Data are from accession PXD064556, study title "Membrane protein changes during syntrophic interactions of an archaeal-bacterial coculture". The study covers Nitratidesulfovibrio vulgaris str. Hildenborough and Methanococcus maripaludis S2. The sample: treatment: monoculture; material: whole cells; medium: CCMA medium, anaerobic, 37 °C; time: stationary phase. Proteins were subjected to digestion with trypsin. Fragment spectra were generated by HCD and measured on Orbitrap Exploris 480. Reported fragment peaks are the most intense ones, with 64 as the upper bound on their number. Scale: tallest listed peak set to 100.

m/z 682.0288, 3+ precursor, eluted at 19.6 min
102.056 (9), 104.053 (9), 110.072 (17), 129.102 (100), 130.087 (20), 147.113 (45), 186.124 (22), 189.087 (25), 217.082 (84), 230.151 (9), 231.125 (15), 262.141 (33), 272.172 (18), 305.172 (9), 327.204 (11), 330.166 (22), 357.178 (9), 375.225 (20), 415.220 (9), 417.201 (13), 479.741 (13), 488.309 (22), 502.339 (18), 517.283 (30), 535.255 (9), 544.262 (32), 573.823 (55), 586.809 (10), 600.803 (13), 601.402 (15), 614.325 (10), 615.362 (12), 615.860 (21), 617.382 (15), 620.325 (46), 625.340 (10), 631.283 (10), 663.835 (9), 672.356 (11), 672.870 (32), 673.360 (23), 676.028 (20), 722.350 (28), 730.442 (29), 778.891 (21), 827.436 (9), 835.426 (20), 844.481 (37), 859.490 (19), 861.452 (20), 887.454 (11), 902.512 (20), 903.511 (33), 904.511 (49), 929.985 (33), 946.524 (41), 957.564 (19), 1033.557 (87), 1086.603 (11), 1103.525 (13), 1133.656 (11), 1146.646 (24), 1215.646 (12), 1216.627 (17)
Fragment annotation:
147.113 → y1
262.141 → y2
375.225 → y3
488.309 → y4
601.402 → y5
730.442 → y6
844.481 → y7
957.564 → y8
1086.603 → y9
1215.646 → y10
672.356 → y11²⁺
861.452 → y14²⁺
929.985 → y15²⁺
620.325 → y15³⁺
186.124 → b2
415.220 → b7²⁺
479.741 → b8²⁺
544.262 → b9²⁺
600.803 → b10²⁺
722.350 → b12²⁺
778.891 → b13²⁺
835.426 → b14²⁺
129.102 → y1-H2O
130.087 → y1-NH3
663.835 → y11-NH3²⁺
305.172 → b3-H2O
535.255 → b9-H2O²⁺
676.028 → prec-H2O³⁺
357.178 → internal EIN
102.056 → Imm-E
110.072 → Imm-H
ID: GKHSYKQEEINEILIDK - very strong
Mods: none
Chemical formula: C90H146N24O30
Error: +0.4 ppm
Intensity explained: 48%
Taxon: Methanococcus maripaludis
Observed mass: 2043.065 Da
Residues whose order the peaks leave open: G1-K2, S4-K6